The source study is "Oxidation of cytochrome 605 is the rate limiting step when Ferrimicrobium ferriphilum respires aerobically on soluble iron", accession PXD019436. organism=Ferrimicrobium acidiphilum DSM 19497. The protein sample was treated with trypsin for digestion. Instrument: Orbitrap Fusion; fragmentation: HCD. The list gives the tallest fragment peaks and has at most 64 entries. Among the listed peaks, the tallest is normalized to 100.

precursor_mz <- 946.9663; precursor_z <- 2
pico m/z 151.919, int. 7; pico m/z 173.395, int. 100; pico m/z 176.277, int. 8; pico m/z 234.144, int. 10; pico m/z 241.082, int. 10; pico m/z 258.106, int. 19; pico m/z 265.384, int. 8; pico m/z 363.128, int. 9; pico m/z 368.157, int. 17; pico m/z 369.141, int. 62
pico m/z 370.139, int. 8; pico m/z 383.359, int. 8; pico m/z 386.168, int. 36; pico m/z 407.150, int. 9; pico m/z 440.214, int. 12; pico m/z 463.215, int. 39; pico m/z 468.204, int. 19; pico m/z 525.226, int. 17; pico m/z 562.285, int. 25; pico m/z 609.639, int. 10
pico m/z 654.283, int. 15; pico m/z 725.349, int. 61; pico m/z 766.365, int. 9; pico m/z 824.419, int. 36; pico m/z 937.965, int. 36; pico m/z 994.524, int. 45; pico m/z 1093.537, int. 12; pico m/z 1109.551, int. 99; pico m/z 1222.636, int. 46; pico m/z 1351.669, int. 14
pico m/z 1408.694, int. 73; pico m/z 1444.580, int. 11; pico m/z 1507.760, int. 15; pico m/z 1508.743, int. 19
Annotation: 1109.551 = y10, 1408.694 = y13, 369.141 = b3-NH3, 725.349 = y6, 1222.636 = y11, 994.524 = y9, 463.215 = y4, 937.965 = precursor-H2O 2+, 386.168 = b3, 824.419 = y7, 562.285 = y5, 468.204 = b4-NH3, 258.106 = b2, 368.157 = b3-H2O, 525.226 = b5-NH3, 1507.760 = y14, 1351.669 = y12, 241.082 = b2-NH3, 234.144 = y2
Matches:
1) QEQVGEIN[Deamidated]GIVYVNDSK 99%
Modified residues: deamidation on N8
Chemical formula: C81H129N21O31
Theoretical neutral mass: 1891.9163 Da
Bonds covered: 12 of 16
Source protein: UDP-N-acetylmuramoylalanine--D-glutamate ligase (murD, A0A0D8FU34)
Residues: 297-313
Protein's organism: Ferrimicrobium acidiphilum